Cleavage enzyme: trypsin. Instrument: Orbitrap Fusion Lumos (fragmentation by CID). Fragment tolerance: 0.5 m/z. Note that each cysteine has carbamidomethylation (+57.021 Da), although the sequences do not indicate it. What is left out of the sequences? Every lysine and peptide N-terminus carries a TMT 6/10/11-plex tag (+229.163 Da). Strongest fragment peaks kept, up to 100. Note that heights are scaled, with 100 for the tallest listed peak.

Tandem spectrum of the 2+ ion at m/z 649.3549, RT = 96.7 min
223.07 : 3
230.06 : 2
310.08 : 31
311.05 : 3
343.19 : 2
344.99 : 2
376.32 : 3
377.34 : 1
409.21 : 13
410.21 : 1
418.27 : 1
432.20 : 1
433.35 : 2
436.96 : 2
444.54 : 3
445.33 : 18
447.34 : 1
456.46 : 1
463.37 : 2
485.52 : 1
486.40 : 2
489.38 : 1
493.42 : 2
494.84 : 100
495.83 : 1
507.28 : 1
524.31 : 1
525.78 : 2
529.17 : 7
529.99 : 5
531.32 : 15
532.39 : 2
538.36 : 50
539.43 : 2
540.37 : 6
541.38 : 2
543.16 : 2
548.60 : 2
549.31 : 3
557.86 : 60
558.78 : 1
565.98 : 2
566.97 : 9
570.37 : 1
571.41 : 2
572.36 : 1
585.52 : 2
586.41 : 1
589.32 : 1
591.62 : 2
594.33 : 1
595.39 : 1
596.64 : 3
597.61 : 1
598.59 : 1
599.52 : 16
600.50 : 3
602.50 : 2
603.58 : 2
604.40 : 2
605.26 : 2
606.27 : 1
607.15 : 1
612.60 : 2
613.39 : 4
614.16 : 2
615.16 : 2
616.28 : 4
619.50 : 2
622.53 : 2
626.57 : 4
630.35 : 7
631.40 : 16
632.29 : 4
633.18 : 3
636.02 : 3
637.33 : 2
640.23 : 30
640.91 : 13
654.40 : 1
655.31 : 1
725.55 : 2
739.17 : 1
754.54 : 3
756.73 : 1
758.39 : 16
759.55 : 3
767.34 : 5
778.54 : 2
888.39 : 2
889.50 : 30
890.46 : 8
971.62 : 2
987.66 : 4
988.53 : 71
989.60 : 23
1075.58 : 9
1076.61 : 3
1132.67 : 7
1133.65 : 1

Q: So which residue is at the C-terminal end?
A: The residue is phenylalanine (F).

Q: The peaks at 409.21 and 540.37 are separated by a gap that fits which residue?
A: Here the gap is 131.16, a match for methionine (M) with its residue mass of 131.04.

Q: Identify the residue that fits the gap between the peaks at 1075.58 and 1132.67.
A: The two peaks differ by 57.09; this matches glycine (G), residue mass 57.02.

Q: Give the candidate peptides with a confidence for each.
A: STLLNMVSGF
Confidence in the match: 0.99

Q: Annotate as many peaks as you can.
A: {"223.07": "y2", "310.08": "y3", "409.21": "y4", "410.21": "y4 isotope", "531.32": "b3", "532.39": "b3 isotope", "540.37": "y5", "541.38": "y5 isotope", "637.33": "y6-NH3", "640.23": "prec-H2O++", "758.39": "b5", "759.55": "b5 isotope", "767.34": "y7", "889.50": "b6", "890.46": "b6 isotope", "971.62": "b7-NH3", "988.53": "b7", "989.60": "b7 isotope", "1075.58": "b8", "1076.61": "b8 isotope", "1132.67": "b9", "1133.65": "b9 isotope"}

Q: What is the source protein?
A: Bicarbonate transport ATP-binding protein CmpD (cmpD, Q55108), residues 64 to 73.

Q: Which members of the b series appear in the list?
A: b3, b5, b6, b7, b8 and b9.

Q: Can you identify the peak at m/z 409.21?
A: m/z 409.21, ion y4, the last 4 residues (VSGF), charge 1+.